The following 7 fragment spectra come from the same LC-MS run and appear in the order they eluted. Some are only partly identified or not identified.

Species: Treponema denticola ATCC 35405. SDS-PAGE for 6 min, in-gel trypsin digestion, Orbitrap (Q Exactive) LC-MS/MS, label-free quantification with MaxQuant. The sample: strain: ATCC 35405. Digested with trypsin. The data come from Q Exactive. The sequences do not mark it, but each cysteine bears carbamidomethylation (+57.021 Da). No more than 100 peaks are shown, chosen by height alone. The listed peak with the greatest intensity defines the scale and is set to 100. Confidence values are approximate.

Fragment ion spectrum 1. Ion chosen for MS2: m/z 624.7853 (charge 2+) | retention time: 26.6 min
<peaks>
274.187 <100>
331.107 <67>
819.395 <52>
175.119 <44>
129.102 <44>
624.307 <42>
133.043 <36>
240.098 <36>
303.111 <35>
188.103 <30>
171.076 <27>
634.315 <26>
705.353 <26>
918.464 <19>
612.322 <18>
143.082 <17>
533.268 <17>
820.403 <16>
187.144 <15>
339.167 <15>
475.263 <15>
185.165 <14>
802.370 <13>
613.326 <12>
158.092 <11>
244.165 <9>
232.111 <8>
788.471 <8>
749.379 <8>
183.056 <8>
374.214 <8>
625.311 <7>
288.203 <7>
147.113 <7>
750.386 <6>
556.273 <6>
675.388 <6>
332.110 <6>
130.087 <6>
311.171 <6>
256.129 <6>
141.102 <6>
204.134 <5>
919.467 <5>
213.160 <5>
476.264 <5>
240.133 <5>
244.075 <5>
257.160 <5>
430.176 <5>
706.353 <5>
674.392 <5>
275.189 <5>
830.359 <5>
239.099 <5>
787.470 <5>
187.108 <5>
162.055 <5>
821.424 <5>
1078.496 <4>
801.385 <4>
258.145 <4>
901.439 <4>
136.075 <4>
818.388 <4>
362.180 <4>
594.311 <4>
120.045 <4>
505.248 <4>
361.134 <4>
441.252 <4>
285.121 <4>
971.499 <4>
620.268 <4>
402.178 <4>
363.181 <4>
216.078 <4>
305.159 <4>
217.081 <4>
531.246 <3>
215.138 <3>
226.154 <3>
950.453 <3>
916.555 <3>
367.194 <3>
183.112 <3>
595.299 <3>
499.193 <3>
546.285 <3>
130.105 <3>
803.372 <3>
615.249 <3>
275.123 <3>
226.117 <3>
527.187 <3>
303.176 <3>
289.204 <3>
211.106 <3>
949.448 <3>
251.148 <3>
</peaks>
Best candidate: [Delta:H(2)C(2)]-SGCVNATGSDVR
Estimated probability: 85%
Precursor error: -0.3 ppm | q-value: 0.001 | Observed mass: 1247.556 Da | Stretches of unproven order: S1-G2, G8-D10
Interpreted peaks: y1 (175.12), y2 (274.19), y5 (533.27), y6 (634.32), y7 (705.35), y8 (819.40), y9 (918.46), y10 (1078.50), b2 (171.08), b3 (331.11), b4 (430.18), b6 (615.25), y1-17 (158.09), y2-17 (257.16), y8-18 (801.39), y8-17 (802.37), y9-17 (901.44), b5-17 (527.19), a2 (143.08), a3 (303.11), a4 (402.18), TGSD internal (361.13), imm C(cam) (133.04), y2 isotope (275.19), b3 isotope (332.11), y7 isotope (706.35), y8-17 isotope (803.37), y8 isotope (820.40), y9 isotope (919.47)

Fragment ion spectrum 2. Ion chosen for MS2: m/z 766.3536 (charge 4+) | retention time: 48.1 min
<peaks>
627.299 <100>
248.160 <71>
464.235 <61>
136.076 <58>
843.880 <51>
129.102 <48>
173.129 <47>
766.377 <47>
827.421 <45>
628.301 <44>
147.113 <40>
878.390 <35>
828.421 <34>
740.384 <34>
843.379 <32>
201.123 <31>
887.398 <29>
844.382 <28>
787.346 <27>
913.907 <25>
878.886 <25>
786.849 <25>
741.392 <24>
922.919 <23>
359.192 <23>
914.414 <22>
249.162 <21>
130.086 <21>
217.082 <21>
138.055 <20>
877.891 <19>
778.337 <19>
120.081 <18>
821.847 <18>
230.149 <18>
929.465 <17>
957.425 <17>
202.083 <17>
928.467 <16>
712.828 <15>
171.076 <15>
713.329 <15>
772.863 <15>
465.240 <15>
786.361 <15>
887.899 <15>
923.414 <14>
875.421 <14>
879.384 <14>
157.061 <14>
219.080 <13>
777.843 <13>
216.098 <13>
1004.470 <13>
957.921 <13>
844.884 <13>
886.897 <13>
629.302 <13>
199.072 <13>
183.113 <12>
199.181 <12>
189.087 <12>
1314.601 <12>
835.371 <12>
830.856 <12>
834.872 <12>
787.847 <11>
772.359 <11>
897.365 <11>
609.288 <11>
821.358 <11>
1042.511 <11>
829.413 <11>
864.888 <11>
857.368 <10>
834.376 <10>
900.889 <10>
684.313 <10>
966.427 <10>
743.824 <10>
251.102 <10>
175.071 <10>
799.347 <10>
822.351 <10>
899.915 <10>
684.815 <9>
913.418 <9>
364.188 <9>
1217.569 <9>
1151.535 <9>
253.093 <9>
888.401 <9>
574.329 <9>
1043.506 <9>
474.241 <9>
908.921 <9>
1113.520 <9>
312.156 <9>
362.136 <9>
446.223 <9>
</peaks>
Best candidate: LSEEDDHASRLNGFNSASSNTSIYSETK via the M+3 peak
Estimated probability: 98%
Chemical formula: C126H195N37O52 | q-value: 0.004 | Observed mass: 3061.385 Da (M+3 peak) | Stretches of unproven order: L1-S2, E3-A8, S9-N12, A17-S19, S25-E26
Interpreted peaks: y1 (147.11), y2 (248.16), y4 (464.24), y5 (627.30), y6 (740.38), y7 (827.42), y8 (928.47), y9 (1042.51), b2 (201.12), b8 (897.37), b12^2+ (684.31), b13^2+ (712.83), b14^2+ (786.36), b15^2+ (843.38), b16^2+ (886.90), y1-18 (129.10), y1-17 (130.09), y2-18 (230.15), y3-18 (359.19), y4-18 (446.22), y5-18 (609.29), b2-18 (183.11), b3-18 (312.16), b14-17^2+ (777.84), b15-18^2+ (834.38), b16-18^2+ (877.89), b16-17^2+ (878.39), b17-18^2+ (913.42), b17-17^2+ (913.91), b18-17^2+ (957.43), a2 (173.13), SS-18 internal (157.06), TS-18 internal (171.08), SS internal (175.07), TS internal (189.09), SE-18 internal (199.07), NS internal (202.08), NT internal (216.10), SE internal (217.08), YS internal (251.10), DH internal (253.09), SIY internal (364.19), imm F (120.08), imm Y (136.08), y2 isotope (249.16), y4 isotope (465.24), y5 isotope (628.30), y5 2nd isotope (629.30), b12^2+ isotope (684.82), b13^2+ isotope (713.33), y6 isotope (741.39), y7 isotope (828.42), b15-18^2+ isotope (834.87), b15-18^2+ 2nd isotope (835.37), b15^2+ isotope (843.88), b15^2+ 2nd isotope (844.38), b15^2+ 3rd isotope (844.88), b16-17^2+ isotope (878.89), b16-17^2+ 2nd isotope (879.38), b16^2+ isotope (887.40), b16^2+ 2nd isotope (887.90), b16^2+ 3rd isotope (888.40), b17-17^2+ isotope (914.41), y8 isotope (929.47), b18-17^2+ isotope (957.92), y9 isotope (1043.51)

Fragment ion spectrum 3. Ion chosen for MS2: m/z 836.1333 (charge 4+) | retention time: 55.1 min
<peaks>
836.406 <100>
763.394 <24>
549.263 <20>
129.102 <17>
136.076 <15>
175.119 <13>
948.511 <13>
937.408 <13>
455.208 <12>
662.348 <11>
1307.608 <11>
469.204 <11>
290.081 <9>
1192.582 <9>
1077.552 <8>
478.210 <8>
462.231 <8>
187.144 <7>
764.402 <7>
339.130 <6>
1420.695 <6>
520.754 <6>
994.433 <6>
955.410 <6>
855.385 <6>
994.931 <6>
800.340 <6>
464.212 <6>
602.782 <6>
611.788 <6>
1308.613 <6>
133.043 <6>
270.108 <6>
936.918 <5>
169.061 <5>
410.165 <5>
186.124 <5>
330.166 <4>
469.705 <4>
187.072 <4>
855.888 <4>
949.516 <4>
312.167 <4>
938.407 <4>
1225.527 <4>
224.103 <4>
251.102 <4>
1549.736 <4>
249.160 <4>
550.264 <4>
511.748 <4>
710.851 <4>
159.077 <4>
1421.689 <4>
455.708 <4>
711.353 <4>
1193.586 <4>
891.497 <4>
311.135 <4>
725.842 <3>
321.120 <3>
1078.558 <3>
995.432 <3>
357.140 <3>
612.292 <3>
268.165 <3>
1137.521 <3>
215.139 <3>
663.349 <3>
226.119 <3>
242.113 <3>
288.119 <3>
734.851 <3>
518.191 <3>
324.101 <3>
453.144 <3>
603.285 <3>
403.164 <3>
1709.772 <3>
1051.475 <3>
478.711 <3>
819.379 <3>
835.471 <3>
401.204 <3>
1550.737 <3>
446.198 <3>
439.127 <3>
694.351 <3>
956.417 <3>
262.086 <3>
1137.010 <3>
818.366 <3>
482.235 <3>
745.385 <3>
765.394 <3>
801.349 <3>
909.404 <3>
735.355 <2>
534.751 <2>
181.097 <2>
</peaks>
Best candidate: EGTSAEKDHIATIDYCELDDEGKTISGTER via the M+1 peak
Estimated probability: 99%
Chemical formula: C137H218N38O57S | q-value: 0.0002 | Observed mass: 3340.504 Da (M+1 peak) | Stretches of unproven order: E1-G2, S4-H9, A11-I13, G27-E29
Interpreted peaks: y1 (175.12), y4 (462.23), y5 (549.26), y6 (662.35), y7 (763.39), y8 (891.50), y9 (948.51), y10 (1077.55), y11 (1192.58), y12 (1307.61), y13 (1420.70), y13^2+ (710.85), y14 (1549.74), y15 (1709.77), y15^2+ (855.39), y16^2+ (936.92), y17^2+ (994.43), y20^2+ (1137.01), b2 (187.07), b3 (288.12), b9 (955.41), b9^2+ (478.21), b10^2+ (534.75), b14^2+ (734.85), b22^2+ (1225.53), y7-18 (745.39), b2-18 (169.06), b3-18 (270.11), b4-18 (357.14), b8-18 (800.34), b9-18 (937.41), b9-18^2+ (469.20), b10-17 (1051.48), b12-18^2+ (611.79), b14-18^2+ (725.84), a2 (159.08), GK internal (186.12), TI-28 internal (187.14), TI internal (215.14), CE-28 internal (262.09), CE internal (290.08), YC internal (324.10), TID internal (330.17), ATID internal (401.20), CEL internal (403.16), DYC internal (439.13), YCE internal (453.14), CELD internal (518.19), imm C(cam) (133.04), imm Y (136.08), b9-18^2+ isotope (469.71), b9^2+ isotope (478.71), y5 isotope (550.26), b12-18^2+ isotope (612.29), y6 isotope (663.35), y13^2+ isotope (711.35), b14^2+ isotope (735.36), y7 isotope (764.40), b8-18 isotope (801.35), y15^2+ isotope (855.89), b9-18 isotope (938.41), y9 isotope (949.52), b9 isotope (956.42), y17^2+ isotope (994.93), y17^2+ 2nd isotope (995.43), y10 isotope (1078.56), y20^2+ isotope (1137.52), y11 isotope (1193.59), y12 isotope (1308.61), y13 isotope (1421.69), y14 isotope (1550.74)

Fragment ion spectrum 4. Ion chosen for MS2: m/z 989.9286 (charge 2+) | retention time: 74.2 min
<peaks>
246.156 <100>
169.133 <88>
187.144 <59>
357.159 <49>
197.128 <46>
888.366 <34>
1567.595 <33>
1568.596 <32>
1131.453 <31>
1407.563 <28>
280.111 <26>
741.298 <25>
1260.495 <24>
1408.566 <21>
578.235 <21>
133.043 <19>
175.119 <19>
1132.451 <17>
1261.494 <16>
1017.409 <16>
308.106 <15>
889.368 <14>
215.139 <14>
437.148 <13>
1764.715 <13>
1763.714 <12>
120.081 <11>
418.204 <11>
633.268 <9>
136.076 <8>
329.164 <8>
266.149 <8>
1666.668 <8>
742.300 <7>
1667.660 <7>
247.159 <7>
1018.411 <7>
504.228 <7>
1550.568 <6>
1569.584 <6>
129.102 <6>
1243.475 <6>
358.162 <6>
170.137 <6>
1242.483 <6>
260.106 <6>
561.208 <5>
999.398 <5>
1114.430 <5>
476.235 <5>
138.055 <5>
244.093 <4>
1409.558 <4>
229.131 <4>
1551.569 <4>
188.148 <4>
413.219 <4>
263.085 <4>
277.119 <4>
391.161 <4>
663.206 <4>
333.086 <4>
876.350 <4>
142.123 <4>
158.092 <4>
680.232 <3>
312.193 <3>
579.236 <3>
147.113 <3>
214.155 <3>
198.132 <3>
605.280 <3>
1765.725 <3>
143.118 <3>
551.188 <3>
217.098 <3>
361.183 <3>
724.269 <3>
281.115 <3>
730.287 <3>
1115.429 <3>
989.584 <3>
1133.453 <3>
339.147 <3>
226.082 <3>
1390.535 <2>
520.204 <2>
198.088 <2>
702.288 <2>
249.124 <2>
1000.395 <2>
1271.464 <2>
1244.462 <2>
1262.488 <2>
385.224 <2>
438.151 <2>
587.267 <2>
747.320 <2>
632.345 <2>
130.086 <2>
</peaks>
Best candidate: TIPVCFENEFYCGDAR via the M+1 peak
Estimated probability: 99%
Chemical formula: C86H124N22O28S2 | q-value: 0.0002 | Observed mass: 1977.843 Da (M+1 peak) | Stretches of unproven order: T1-I2
Interpreted peaks: y1 (175.12), y2 (246.16), y3 (361.18), y4 (418.20), y5 (578.24), y6 (741.30), y7 (888.37), y8 (1017.41), y9 (1131.45), y10 (1260.50), y11 (1407.56), y12 (1567.60), y13 (1666.67), y14 (1763.71), b2 (215.14), b3 (312.19), y1-17 (158.09), y2-17 (229.13), y5-17 (561.21), y6-17 (724.27), y8-18 (999.40), y9-17 (1114.43), y10-18 (1242.48), y10-17 (1243.48), y11-17 (1390.54), y12-17 (1550.57), b2-18 (197.13), a2 (187.14), EN-18 internal (226.08), EN internal (244.09), FE-28 internal (249.12), VC internal (260.11), FE internal (277.12), CF-28 internal (280.11), CF internal (308.11), CGD internal (333.09), PVC internal (357.16), FEN internal (391.16), CFE internal (437.15), PVCF internal (504.23), FENE internal (520.20), CFEN internal (551.19), PVCFE internal (633.27), imm F (120.08), imm C(cam) (133.04), imm Y (136.08), a2 isotope (188.15), b2-18 isotope (198.13), y2 isotope (247.16), CF-28 internal isotope (281.12), PVC internal isotope (358.16), CFE internal isotope (438.15), y5 isotope (579.24), y6 isotope (742.30), y7 isotope (889.37), y8-18 isotope (1000.40), y8 isotope (1018.41), y9-17 isotope (1115.43), y9 isotope (1132.45), y9 2nd isotope (1133.45), y10 isotope (1261.49), y10 2nd isotope (1262.49), y11 isotope (1408.57), y11 2nd isotope (1409.56), y12-17 isotope (1551.57), y12 isotope (1568.60), y13 isotope (1667.66), y14 isotope (1764.72), y14 2nd isotope (1765.73)

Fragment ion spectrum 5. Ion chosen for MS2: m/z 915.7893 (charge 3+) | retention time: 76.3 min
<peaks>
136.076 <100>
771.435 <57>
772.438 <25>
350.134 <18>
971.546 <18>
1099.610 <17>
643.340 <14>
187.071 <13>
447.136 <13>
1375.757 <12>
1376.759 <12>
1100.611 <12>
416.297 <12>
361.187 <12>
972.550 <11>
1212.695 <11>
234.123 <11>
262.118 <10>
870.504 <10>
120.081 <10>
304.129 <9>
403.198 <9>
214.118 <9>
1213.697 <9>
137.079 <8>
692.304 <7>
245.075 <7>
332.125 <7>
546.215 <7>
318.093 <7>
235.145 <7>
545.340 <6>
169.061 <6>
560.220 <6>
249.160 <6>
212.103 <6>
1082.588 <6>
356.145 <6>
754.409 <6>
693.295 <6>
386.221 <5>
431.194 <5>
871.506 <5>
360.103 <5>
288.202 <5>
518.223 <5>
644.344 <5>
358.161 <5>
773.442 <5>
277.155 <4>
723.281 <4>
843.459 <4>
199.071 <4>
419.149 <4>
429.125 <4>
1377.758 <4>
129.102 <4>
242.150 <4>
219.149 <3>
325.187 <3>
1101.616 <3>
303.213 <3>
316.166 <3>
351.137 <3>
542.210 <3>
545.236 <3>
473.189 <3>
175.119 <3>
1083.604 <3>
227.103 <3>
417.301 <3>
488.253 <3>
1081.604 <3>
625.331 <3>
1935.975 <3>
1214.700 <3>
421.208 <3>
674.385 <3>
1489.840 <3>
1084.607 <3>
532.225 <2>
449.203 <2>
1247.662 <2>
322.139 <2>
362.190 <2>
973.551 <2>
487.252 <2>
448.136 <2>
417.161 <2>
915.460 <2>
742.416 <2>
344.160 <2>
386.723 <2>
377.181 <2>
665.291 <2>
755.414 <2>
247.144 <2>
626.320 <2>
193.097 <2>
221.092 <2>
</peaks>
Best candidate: EGYVNFVSDDEIYIQTVPEEIRK via the M+2 peak
Estimated probability: 99%
Chemical formula: C123H187N29O42 | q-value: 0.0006 | Observed mass: 2744.346 Da (M+2 peak) | Stretches of unproven order: E1-G2, N5-I12, R22-K23
Interpreted peaks: y2 (303.21), y3 (416.30), y4 (545.34), y5 (674.39), y6 (771.44), y6^2+ (386.22), y7 (870.50), y8 (971.55), y9 (1099.61), y10 (1212.70), y11 (1375.76), b2 (187.07), b3 (350.13), b4 (449.20), y1-18 (129.10), y6-17 (754.41), y9-18 (1081.60), y9-17 (1082.59), b2-18 (169.06), b3-18 (332.13), b4-18 (431.19), b5-18 (545.24), b5-17 (546.22), b6-18 (692.30), a3 (322.14), a4 (421.21), GY-28 internal (193.10), VN internal (214.12), FV-28 internal (219.15), GY internal (221.09), PE internal (227.10), NF-28 internal (234.12), IQ internal (242.15), DE internal (245.08), FV internal (247.14), IY-28 internal (249.16), NF internal (262.12), IY internal (277.16), SDD internal (318.09), PEE internal (356.15), DEI internal (358.16), DDE internal (360.10), VNF internal (361.19), YVN internal (377.18), VSDD internal (417.16), SDDE internal (447.14), DDEI internal (473.19), PEEIR internal (625.33), imm F (120.08), imm Y (136.08), imm Y isotope (137.08), b3 isotope (351.14), VNF internal isotope (362.19), y6^2+ isotope (386.72), y3 isotope (417.30), SDDE internal isotope (448.14), y6-17 isotope (755.41), y6 isotope (772.44), y6 2nd isotope (773.44), y7 isotope (871.51), y8 isotope (972.55), y8 2nd isotope (973.55), y9 isotope (1100.61), y9 2nd isotope (1101.62), y10 isotope (1213.70), y10 2nd isotope (1214.70), y11 isotope (1376.76), y11 2nd isotope (1377.76)

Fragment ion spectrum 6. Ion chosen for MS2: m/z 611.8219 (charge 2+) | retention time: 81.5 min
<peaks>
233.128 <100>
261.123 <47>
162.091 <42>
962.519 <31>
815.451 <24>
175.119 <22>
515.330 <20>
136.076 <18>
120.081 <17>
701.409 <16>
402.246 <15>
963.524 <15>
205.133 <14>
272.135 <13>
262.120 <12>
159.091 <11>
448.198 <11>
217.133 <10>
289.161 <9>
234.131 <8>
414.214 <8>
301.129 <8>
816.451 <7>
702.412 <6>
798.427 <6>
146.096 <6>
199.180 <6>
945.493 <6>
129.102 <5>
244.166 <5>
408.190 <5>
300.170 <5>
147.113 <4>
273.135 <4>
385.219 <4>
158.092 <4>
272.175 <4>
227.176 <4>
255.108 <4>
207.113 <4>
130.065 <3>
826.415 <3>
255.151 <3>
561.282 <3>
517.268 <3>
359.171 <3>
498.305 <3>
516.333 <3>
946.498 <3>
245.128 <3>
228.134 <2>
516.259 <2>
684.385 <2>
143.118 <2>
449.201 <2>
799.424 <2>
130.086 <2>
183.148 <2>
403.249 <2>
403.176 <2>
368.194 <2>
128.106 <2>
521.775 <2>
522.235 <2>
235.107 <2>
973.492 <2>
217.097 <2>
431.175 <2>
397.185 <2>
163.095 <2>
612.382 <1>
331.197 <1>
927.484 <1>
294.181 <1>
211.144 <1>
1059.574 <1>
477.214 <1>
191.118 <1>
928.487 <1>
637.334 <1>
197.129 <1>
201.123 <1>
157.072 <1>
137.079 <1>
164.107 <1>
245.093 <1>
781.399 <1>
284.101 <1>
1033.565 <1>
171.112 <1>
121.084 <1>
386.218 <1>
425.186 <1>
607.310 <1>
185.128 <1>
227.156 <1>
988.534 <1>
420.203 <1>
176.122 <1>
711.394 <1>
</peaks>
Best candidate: [Delta:H(2)C(2)]-YAFNWLINR
Estimated probability: 75%
Observed mass: 1221.629 Da
Interpreted peaks: y1 (175.12), y2 (289.16), y3 (402.25), y4 (515.33), y5 (701.41), y6 (815.45), y7 (962.52), y8 (1033.57), b2 (261.12), b3 (408.19), b4 (522.24), y1-17 (158.09), y2-17 (272.14), y3-17 (385.22), y4-17 (498.31), y5-17 (684.39), y6-17 (798.43), y7-17 (945.49), a1 (162.09), a2 (233.13), LI-28 internal (199.18), LI internal (227.18), IN internal (228.13), FN internal (262.12), WL-28 internal (272.18), NW-28 internal (273.14), WL internal (300.17), NW internal (301.13), NWL internal (414.21), FNW internal (448.20), FNWL internal (561.28), imm F (120.08), imm Y (136.08), imm W (159.09), imm F isotope (121.08), imm Y isotope (137.08), a1 isotope (163.10), y1 isotope (176.12), a2 isotope (234.13), y3 isotope (403.25), FNW internal isotope (449.20), y4 isotope (516.33), y5 isotope (702.41), y6-17 isotope (799.42), y6 isotope (816.45), y7-17 isotope (946.50), y7 isotope (963.52)

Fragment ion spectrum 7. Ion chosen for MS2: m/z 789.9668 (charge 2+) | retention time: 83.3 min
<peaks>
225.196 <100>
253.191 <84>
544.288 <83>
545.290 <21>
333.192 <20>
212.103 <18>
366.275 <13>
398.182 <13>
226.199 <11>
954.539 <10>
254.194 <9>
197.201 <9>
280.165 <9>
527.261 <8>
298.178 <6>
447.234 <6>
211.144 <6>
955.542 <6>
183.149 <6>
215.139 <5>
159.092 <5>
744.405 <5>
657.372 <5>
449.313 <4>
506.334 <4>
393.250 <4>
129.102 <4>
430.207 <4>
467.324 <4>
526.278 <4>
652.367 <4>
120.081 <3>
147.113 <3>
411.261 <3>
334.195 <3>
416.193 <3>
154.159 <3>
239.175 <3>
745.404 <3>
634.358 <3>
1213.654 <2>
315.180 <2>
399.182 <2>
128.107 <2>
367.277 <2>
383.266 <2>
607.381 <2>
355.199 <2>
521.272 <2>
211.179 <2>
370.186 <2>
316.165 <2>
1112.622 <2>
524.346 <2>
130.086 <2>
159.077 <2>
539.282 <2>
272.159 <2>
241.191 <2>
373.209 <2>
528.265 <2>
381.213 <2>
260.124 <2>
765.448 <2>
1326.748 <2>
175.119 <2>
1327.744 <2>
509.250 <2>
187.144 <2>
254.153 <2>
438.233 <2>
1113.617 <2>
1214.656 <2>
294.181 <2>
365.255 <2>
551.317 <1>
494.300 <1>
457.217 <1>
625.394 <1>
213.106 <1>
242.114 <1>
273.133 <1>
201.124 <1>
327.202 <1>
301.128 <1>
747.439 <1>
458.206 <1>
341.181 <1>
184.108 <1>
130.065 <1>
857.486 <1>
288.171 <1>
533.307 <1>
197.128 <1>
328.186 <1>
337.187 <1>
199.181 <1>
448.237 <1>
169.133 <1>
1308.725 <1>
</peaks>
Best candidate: [Delta:H(2)C(2)]-ILLTGTPLSIPNWK
Estimated probability: 90%
Precursor error: +0.6 ppm | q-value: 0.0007 | Observed mass: 1577.919 Da | Stretches of unproven order: I1-L2
Interpreted peaks: y1 (147.11), y2 (333.19), y3 (447.23), y4 (544.29), y5 (657.37), y6 (744.41), y7 (857.49), y8 (954.54), y10 (1112.62), y11 (1213.65), y12 (1326.75), b2 (253.19), b3 (366.28), b4 (467.32), b5 (524.35), b6 (625.39), y1-18 (129.10), y1-17 (130.09), y2-18 (315.18), y2-17 (316.17), y3-17 (430.21), y4-18 (526.28), y4-17 (527.26), y12-18 (1308.73), b4-18 (449.31), b5-18 (506.33), b6-18 (607.38), a2 (225.20), TG internal (159.08), PL-28 internal (183.15), PN-28 internal (184.11), LT-28 internal (187.14), LT-18 internal (197.13), LS internal (201.12), PL internal (211.14), PN internal (212.10), LT internal (215.14), TGT-18 internal (242.11), TGT internal (260.12), LTG internal (272.16), NW-28 internal (273.13), PLS-18 internal (280.17), PLS internal (298.18), NW internal (301.13), LTGT internal (373.21), PNW internal (398.18), PLSI internal (411.26), imm W (159.09), PN internal isotope (213.11), a2 isotope (226.20), b2 isotope (254.19), y2 isotope (334.20), b3 isotope (367.28), PNW internal isotope (399.18), y3 isotope (448.24), y4-17 isotope (528.27), y4 isotope (545.29), y6 isotope (745.40), y8 isotope (955.54), y10 isotope (1113.62), y11 isotope (1214.66), y12 isotope (1327.74)